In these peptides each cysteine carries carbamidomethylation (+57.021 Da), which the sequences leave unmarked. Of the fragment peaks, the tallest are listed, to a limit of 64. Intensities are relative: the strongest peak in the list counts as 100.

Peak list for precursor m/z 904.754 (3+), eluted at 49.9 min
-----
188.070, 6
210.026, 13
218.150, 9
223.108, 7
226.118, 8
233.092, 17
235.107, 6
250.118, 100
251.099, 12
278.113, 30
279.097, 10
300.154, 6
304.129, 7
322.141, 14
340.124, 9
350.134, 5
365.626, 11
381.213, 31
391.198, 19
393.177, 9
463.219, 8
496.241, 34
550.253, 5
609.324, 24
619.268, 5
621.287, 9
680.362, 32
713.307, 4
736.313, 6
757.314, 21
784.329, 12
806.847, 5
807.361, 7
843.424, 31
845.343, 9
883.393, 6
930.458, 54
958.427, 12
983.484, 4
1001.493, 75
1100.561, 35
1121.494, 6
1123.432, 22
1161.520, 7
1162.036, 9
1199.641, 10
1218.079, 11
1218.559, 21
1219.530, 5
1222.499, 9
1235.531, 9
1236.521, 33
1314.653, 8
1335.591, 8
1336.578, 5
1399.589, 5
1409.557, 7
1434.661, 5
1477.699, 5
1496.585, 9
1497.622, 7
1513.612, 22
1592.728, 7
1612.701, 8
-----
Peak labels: y(2) +AK = 218.150, y(3) +Y = 381.213, y(4) +D = 496.241, y(5) +I = 609.324, y(6) +A = 680.362, y(7) +Y = 843.424, y(8) +S = 930.458, y(9) +A = 1001.493, y(10) +V = 1100.561, y(11) +V = 1199.641, y(12) +D = 1314.653, y(14) +DY = 1592.728, y(21) 2+ = 1161.520, y(22) 2+ +I = 1218.079, b(2) +NY = 278.113, b(3) +I = 391.198, b(11) = 1235.531, b(13) +YD = 1513.612, b(13) 2+ = 757.314, b(14) +V = 1612.701, b(14) 2+ = 806.847, y(9)-H2O = 983.484, b(13)-NH3 = 1496.585, b(16)-NH3 2+ = 883.393, a(2) = 250.118, internal-YA = 235.107, internal-DY = 279.097, internal-AID = 300.154, internal-ASY-H2O = 304.129, internal-ASY = 322.141, internal-N[Ammonia-loss]GGQ = 340.124, internal-DYA = 350.134, internal-ASYA = 393.177, internal-YAID = 463.219
ID: NYIN[Ammonia-loss]GGQFDKDYDVVASYAIDYAK
Estimated confidence: 0.50
Lower-ranked matches: NYINGGQ[Ammonia-loss]FDKDYDVVASYAIDYAK (0.15); something else (0.35)
The doubt is over which residue is modified.
Neutral mass: 2711.240 Da

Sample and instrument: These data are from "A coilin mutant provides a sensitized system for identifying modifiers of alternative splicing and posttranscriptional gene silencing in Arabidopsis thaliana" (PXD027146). Sample from Arabidopsis thaliana. The sample: strain: Col-0; material: seedlings; time: 2 weeks old. Enzymatic digestion was performed using trypsin. These are HCD spectra acquired on Q Exactive.